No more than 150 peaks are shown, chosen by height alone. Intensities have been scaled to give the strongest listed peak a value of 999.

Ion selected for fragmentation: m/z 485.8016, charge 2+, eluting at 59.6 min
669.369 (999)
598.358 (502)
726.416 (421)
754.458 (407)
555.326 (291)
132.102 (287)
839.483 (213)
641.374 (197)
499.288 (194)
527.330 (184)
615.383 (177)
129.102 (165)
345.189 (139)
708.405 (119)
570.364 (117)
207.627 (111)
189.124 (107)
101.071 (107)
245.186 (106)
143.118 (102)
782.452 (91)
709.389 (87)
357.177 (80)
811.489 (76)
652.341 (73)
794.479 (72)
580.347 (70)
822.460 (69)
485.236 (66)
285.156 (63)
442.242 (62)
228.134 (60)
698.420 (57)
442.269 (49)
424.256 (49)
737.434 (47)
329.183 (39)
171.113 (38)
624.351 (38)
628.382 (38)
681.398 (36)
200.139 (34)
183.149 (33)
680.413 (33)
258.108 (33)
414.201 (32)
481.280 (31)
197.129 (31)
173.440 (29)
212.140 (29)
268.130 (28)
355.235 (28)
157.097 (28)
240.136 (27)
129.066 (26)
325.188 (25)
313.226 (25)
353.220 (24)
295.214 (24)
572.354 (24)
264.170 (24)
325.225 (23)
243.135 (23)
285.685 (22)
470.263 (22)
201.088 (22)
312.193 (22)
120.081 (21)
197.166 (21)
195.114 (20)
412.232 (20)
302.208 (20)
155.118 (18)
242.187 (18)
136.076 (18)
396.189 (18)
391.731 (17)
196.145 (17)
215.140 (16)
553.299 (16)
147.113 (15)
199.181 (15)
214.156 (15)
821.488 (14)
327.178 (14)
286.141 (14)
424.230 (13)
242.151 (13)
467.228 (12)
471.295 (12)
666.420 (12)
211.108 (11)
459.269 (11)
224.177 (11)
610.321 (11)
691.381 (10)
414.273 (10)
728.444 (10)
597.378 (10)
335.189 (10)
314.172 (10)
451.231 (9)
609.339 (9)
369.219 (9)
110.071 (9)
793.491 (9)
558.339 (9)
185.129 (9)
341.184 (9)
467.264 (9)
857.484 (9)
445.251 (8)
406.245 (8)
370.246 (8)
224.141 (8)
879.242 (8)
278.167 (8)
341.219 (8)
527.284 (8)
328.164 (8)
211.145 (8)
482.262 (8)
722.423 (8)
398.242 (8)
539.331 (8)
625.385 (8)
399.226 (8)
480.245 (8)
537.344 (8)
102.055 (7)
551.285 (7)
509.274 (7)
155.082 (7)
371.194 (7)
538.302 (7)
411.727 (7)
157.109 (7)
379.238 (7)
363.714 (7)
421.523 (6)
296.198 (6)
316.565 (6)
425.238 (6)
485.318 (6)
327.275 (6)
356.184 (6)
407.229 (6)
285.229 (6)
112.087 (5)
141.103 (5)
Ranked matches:
1. KLAEGVQLL | near certain
Modified residues: none | Molecular formula: C44H79N11O13 | Monoisotopic mass: 969.5859 Da | Bond coverage: 7 of 8 | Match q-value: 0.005 | Measured neutral mass: 969.589 Da | Order taken from the database: K1-L2
Matched peaks: b6 (598.358); b7 (726.416); y1 (132.102); b5 (499.288); b7-H2O (708.405); a6 (570.364); imm Q (101.071); y2 (245.186); b7-NH3 (709.389); internal AEGV (357.177); b6-H2O (580.347); internal GVQ (285.156); a7 (698.420); b4 (442.269); b4-H2O (424.256); internal AEG (258.108); internal EGVQ (414.201); b5-H2O (481.280); internal EGV-H2O (268.130); y3-H2O (355.235); b3 (313.226); b3-H2O (295.214); b2 (242.187); b8-H2O (821.488); internal EGV (286.141); a5 (471.295); b2-H2O (224.177); a4 (414.273); internal LAE (314.172); internal VQL (341.219); b5-NH3 (482.262); internal GVQL (398.242); imm E (102.055); internal LAEG (371.194); b7^2+ (363.714); b3-NH3 (296.198); a3 (285.229)

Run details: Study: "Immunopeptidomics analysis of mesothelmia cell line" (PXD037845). Material from Homo sapiens was analysed. The samples were not digested with a protease. Data acquired on Orbitrap Fusion.